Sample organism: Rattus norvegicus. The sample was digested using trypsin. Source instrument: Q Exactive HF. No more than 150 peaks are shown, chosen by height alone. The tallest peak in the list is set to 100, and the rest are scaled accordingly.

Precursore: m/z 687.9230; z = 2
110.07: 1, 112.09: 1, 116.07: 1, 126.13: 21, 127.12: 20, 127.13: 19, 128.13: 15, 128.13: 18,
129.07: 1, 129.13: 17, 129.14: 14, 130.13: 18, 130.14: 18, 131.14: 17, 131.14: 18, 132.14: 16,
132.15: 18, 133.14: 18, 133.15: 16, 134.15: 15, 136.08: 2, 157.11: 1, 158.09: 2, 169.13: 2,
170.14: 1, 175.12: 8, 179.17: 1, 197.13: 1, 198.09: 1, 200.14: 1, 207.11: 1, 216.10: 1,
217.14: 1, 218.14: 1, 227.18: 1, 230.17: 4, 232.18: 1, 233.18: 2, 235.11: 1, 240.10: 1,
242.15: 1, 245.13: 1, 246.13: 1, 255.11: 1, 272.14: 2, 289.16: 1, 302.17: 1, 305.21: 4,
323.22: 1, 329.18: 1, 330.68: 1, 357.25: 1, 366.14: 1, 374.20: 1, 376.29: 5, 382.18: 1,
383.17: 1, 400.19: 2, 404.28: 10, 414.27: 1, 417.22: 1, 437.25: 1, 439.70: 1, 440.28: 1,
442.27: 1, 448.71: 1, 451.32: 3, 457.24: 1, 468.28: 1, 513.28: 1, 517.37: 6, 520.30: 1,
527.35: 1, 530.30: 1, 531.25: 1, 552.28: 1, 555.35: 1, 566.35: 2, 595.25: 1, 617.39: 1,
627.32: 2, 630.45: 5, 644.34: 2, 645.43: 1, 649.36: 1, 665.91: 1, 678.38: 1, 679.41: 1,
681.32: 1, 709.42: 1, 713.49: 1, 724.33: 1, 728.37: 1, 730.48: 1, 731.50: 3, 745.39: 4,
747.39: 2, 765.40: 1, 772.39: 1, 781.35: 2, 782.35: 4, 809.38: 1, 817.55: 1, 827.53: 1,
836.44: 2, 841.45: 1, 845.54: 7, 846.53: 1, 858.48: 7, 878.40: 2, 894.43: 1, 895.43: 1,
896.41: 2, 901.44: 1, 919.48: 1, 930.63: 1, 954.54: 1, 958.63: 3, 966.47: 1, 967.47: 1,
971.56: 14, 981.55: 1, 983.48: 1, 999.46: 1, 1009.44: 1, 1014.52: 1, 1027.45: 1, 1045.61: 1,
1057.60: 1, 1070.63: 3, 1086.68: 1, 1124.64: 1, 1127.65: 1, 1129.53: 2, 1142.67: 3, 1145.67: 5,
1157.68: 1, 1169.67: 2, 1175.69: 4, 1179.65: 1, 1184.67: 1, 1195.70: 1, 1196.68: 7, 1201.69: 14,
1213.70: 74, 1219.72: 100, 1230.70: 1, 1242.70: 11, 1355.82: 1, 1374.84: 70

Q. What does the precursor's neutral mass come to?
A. By the relation M = (m/z − 1.00728) × 2, M is 1373.831 Da.

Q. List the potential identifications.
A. (tmtpro)-VILTNIQNR [0.99]

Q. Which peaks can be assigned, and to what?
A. 1374.84 prec | 126.13 tag reporter | 127.12 tag reporter | 127.13 tag reporter | 130.14 tag reporter | 132.15 tag reporter | 133.14 tag reporter | 131.14 tag reporter | 130.13 tag reporter | 128.13 tag reporter | 129.13 tag reporter | 131.14 tag reporter | 132.14 tag reporter | 133.15 tag reporter | 134.15 tag reporter | 128.13 tag reporter | 129.14 tag reporter | 971.56 y8 | 404.28 b1 | 175.12 y1 | 845.54 b5 | 858.48 y7 | 517.37 b2 | 630.45 b3 | 376.29 a1 | 745.39 y6 | 305.21 cleaved tag | 731.50 b4 | 958.63 b6 | 644.34 y5 | 272.14 y2-NH3 | 158.09 y1-NH3 | 400.19 y3-NH3 | 627.32 y5-NH3 | 679.41 prec-NH3 2+ | 713.49 b4-H2O | 530.30 y4 | 289.16 y2 | 827.53 b5-H2O | 417.22 y3 | 442.27 internal ILTN | 112.09 immonium R-NH3 | 1086.68 b7 | 841.45 y7-NH3 | 329.18 internal LTN | 954.54 y8-NH3 | 817.55 a5 | 728.37 y6-NH3 | 513.28 y4-NH3 | 930.63 a6 | 157.11 y1-H2O | 457.24 internal TNIQ

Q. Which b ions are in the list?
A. b1, b2, b3, b4, b5, b6 and b7.

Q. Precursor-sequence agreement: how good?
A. The expected m/z is 687.9230, making the error -0.1 ppm.

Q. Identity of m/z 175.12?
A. m/z 175.12: y1, the last residue (R), charge 1+.